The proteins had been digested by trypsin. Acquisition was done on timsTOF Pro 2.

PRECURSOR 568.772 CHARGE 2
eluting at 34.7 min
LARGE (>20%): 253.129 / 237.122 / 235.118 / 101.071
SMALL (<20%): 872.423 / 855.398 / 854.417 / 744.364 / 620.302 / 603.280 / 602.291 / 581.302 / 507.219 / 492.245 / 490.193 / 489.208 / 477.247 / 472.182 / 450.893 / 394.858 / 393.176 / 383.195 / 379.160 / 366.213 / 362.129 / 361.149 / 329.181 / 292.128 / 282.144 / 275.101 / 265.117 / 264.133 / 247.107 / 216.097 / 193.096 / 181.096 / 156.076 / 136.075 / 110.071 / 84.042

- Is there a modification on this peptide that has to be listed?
  No modifications to list.

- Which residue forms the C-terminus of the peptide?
  Histidine (H)

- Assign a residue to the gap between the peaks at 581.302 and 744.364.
  The interval measures 163.062 and matches tyrosine (Y), residue mass 163.063.

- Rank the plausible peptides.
  1. TYQYSQIPH [0.99]

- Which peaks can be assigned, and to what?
  y1: 156.08
y2: 253.13
y3: 366.21
y5: 581.30
y6: 744.36
y7: 872.42
b2: 265.12
b3: 393.18
y2-H2O: 235.12
y4-NH3: 477.25
y7-H2O: 854.42
y7-NH3: 855.40
b2-H2O: 247.11
a2: 237.12
internal SQ: 216.10
internal YQ-CO: 264.13
internal YQ: 292.13
internal SQI: 329.18
internal QYS-H2O: 361.15
internal QYS: 379.16
internal YSQI: 492.25
internal QYSQ: 507.22
imm Q: 101.07
imm H: 110.07
imm Y: 136.08

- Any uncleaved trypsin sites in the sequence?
  None.

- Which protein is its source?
  PiggyBac transposable element-derived protein domain-containing protein (GSPATT00012475001, A0D1N4), residues 790 to 798 (not unique: other genes encoding it, 1).

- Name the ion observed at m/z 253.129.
  Identity of m/z 253.129: y2 - the last 2 residues (PH), charge 1+.